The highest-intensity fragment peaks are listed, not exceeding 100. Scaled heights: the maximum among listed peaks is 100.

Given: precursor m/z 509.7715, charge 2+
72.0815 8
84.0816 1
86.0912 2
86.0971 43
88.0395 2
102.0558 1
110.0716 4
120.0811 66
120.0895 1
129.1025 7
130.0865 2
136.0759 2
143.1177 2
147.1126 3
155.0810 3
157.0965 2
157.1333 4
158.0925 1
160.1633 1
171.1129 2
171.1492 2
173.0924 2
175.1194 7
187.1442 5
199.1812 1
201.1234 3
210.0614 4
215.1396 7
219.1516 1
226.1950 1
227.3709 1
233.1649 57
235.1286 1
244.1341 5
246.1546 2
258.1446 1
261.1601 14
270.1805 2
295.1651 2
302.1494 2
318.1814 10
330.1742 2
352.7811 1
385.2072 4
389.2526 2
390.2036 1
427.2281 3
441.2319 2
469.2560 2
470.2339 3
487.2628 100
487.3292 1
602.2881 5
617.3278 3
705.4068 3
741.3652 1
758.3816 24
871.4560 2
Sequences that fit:
1. FLGVDPGTGR	99%
Molecular formula: C45H71N13O14
Monoisotopic mass: 1017.5243 Da
Mass error: +4.0 ppm
Bond coverage: 7 of 9
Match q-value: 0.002
Precursor neutral mass: 1017.528 Da
Order taken from the database: G7-G9
Annotation: y1 (175.1194), y4 (390.2036), y5 (487.2628), y5++ (244.1341), y6 (602.2881), y8 (758.3816), y9 (871.4560), b2 (261.1601), b3 (318.1814), y1-NH3 (158.0925), y5-H2O (469.2560), y5-NH3 (470.2339), y5-H2O++ (235.1286), y8-NH3 (741.3652), y9-H2O++ (427.2281), a2 (233.1649), internal GV-CO (129.1025), internal LG-CO (143.1177), internal PG (155.0810), internal GV (157.0965), internal LG (171.1129), internal LGV (270.1805), internal LGVD (385.2072), imm(V) (72.0815), imm(L/I) (86.0971), imm(D) (88.0395), imm(F) (120.0811)

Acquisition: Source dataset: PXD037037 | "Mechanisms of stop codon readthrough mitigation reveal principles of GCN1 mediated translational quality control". Species in the dataset: Caenorhabditis elegans and Homo sapiens. The enzyme used for digestion was trypsin. Fragmentation by HCD; spectra measured on Q Exactive HF.